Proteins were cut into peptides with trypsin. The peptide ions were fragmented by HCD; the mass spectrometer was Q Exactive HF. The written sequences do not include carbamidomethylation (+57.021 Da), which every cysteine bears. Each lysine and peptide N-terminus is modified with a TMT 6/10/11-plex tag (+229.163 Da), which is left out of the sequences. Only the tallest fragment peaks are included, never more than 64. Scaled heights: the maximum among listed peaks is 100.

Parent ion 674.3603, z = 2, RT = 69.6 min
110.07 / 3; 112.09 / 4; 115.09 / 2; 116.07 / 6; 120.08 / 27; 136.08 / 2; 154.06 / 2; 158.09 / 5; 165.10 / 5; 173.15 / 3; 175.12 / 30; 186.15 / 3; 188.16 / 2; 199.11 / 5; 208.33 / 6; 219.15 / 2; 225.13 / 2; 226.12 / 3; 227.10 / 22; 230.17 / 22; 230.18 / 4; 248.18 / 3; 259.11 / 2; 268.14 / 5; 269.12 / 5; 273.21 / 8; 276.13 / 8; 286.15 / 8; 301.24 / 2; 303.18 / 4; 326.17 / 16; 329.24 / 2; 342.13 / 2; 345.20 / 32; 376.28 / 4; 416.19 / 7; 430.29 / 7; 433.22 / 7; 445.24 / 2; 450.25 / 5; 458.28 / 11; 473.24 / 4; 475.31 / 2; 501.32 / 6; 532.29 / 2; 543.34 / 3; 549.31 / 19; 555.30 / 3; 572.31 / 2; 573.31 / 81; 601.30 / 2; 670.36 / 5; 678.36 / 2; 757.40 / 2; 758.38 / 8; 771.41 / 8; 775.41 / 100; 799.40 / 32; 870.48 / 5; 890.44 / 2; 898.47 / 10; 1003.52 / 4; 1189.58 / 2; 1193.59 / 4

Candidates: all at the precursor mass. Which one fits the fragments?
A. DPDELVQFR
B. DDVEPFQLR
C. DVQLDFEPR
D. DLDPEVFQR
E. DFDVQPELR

The answer is DLDPEVFQR, option D. Compare the matched b and y ions: 7 for A, 3 for B, 3 for C, 14 for D and 3 for E.

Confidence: confident
Annotation:
775.41 y6
573.31 b3
799.40 b5
345.20 b1
175.12 y1
120.08 immonium F
227.10 internal PE
230.17 whole tag
549.31 y4
326.17 internal LDP
458.28 b2
898.47 b6
286.15 y2-NH3
276.13 internal FQ
758.38 y6-NH3
771.41 a5
433.22 y3-NH3
430.29 a2
670.36 b4
870.48 a6
158.09 y1-NH3
450.25 y3
199.11 internal PE-CO
1003.52 y8
473.24 internal PEVF
112.09 immonium R-NH3
303.18 y2
555.30 b3-H2O
601.30 internal PEVFQ
342.13 internal DPE
532.29 y4-NH3
890.44 y7
757.40 y6-H2O
678.36 y5